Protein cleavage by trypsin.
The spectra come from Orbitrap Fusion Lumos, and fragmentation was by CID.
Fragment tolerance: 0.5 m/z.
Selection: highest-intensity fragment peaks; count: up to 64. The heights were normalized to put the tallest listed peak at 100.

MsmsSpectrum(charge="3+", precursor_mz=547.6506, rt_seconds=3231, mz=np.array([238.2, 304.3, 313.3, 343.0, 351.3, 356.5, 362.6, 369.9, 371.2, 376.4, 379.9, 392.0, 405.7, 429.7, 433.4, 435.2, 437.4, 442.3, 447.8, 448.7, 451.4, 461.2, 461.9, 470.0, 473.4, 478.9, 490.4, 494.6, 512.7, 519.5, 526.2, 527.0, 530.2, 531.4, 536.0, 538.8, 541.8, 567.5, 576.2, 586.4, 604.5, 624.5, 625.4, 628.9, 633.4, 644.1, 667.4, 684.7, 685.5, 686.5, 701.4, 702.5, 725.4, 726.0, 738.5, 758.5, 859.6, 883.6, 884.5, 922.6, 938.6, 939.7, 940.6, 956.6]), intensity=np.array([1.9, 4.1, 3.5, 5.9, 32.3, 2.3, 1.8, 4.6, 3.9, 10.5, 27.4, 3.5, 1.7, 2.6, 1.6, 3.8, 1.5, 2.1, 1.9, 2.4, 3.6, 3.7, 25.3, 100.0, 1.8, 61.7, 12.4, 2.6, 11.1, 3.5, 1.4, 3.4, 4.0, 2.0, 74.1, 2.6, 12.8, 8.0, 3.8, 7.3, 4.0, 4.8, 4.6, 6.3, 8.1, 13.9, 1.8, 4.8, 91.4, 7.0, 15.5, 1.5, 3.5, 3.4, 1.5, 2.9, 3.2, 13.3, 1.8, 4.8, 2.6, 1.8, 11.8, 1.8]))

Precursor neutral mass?
1639.930 Da [(m/z − 1.00728) × 3].

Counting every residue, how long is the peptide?
Its length is 11 residues.

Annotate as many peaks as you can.
y7-H2O++ (470.0), b4 (685.5), y7++ (478.9), y4++ (351.3), y5++ (379.9), b7-H2O++ (461.9), y4 (701.4), b6 (883.6), prec-H2O+++ (541.8), y2 (490.4), b7 (940.6), y1 (376.4), b10++ (633.4), b4 isotope (686.5), b7-H2O (922.6), y3 (604.5), y6 (859.6), y5 (758.5), y7-H2O (938.6), b6++ (442.3), y7-H2O isotope (939.7), b6 isotope (884.5), y7 (956.6), y4 isotope (702.5)

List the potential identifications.
[TMT6plex]-IENVPTGPNNK[TMT6plex]
Certainty: confident, 99%

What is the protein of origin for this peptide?
Peptidyl-prolyl cis-trans isomerase H (PPIH, O43447), residues 154 to 164.

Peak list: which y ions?
y1, y2, y3, y4, y5, y6 and y7.

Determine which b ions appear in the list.
b4, b6, b7 and b10.